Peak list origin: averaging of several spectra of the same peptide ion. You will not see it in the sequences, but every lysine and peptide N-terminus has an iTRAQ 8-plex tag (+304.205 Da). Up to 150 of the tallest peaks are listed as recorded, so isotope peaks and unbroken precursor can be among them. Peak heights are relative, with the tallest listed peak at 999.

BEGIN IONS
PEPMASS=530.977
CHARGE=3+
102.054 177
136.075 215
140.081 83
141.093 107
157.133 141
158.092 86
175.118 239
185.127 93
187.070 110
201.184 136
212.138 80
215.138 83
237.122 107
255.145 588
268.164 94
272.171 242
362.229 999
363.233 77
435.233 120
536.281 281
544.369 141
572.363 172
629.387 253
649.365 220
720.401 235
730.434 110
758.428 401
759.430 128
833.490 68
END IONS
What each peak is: y1 +R at 175.118, y2 +P at 272.171, y3 +Y at 435.233, y4 +T at 536.281, y5 +L at 649.365, y6 +A at 720.401, y7 +L at 833.490, b1 +G at 362.229, b3 +PL at 572.363, b4 +G at 629.387, b5 +E at 758.428, y1-NH3 at 158.092, y2-NH3 at 255.145, a3 at 544.369, a5 at 730.434, internal-LA-CO at 157.133, internal-LA at 185.127, internal-GE at 187.070, internal-LT at 215.138, internal-PLG at 268.164, imm. E at 102.054, imm. Y at 136.075, b1 isotope at 363.233, b5 isotope at 759.430
Candidates, best first: {"GPLGELALTYPR": 0.99}
Mods: only the fixed ones | Explained intensity: 91% | From protein: Large ribosomal subunit protein uL6c (RPL6, O23049) | Position in protein: 70-81 | Stretches of unproven order: P2-L3

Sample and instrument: Source organism: Arabidopsis thaliana. Peptides were fragmented with HCD.